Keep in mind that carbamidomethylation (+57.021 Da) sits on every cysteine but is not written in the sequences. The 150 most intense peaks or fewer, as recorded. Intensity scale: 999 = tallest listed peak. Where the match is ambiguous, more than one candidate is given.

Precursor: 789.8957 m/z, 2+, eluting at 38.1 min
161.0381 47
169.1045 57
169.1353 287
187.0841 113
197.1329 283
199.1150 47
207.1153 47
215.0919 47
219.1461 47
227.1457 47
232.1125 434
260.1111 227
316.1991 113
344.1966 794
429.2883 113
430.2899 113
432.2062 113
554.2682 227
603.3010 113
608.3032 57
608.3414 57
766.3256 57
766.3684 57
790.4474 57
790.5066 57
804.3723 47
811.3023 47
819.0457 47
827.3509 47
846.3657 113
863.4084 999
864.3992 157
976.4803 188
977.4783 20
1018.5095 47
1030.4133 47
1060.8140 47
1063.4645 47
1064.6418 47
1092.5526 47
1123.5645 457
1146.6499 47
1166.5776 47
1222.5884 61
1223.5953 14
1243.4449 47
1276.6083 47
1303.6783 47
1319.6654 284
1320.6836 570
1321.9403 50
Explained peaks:
232.11	a2+
260.11	b2+
344.20	int PVF
432.21	y7++
554.27	y4+
603.30	b5+
766.37	y6+
846.37	y7-NH3+
863.41	y7+
976.48	y8+
977.48	y8+ M+1
1123.56	y9+
1319.67	y11+
Possible sequences:
#1 CVPVFLPPDMFTR - 99%
Mods: only the fixed ones; Elemental formula: C73H111N17O18S2; Precursor error: +2.2 ppm; Cleavages seen: 6 of 12; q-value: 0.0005; Protein: alpha,alpha-trehalose-phosphate synthase (UDP-forming) (LOC101508553, A0A1S2Y279); Organism: Cicer arietinum; Residues whose order the peaks leave open: C1-V2, P3-V4, P8-D9, M10-R13

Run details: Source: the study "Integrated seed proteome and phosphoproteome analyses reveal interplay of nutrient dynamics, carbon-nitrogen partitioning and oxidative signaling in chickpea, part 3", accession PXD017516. The specimen is from Cicer arietinum. The proteins underwent trypsin digestion. The mass spectrometer used for acquisition was TripleTOF 6600.